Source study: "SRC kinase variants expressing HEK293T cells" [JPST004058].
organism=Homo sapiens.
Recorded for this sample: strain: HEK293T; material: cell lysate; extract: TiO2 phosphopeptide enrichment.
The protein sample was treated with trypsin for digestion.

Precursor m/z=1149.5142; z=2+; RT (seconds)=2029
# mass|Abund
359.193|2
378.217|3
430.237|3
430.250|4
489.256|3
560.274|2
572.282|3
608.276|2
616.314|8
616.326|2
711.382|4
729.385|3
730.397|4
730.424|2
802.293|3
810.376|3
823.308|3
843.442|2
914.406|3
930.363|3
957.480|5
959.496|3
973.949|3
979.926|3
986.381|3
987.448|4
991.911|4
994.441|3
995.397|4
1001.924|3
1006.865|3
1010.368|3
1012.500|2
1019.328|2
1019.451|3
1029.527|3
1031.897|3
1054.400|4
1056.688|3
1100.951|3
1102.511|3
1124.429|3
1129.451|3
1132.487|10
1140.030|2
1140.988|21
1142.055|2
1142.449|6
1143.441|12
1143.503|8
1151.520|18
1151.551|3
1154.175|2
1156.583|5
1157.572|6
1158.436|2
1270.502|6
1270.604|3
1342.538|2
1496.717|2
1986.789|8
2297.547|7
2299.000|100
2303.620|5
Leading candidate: TLAQAMLNNAQPDQY[+79.9663]EAPDK (confidence 99%)
Formula: C94H149N26O37PS
Explained intensity: 19%
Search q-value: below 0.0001
Protein match: Transportin-1 (TNPO1, Q92973)
Residues: 627-646
Neutral mass: 2297.014 Da
Peak labels: y3 = 359.193, y4 = 430.237, b6 = 616.314, b7-H2O = 711.382, b8 = 843.442, y7 = 930.363, b9 = 957.480, y9-H2O = 1124.429, parent-NH3++ = 1140.988, y9 = 1142.449, b11 = 1156.583, y10 = 1270.502, b14 = 1496.717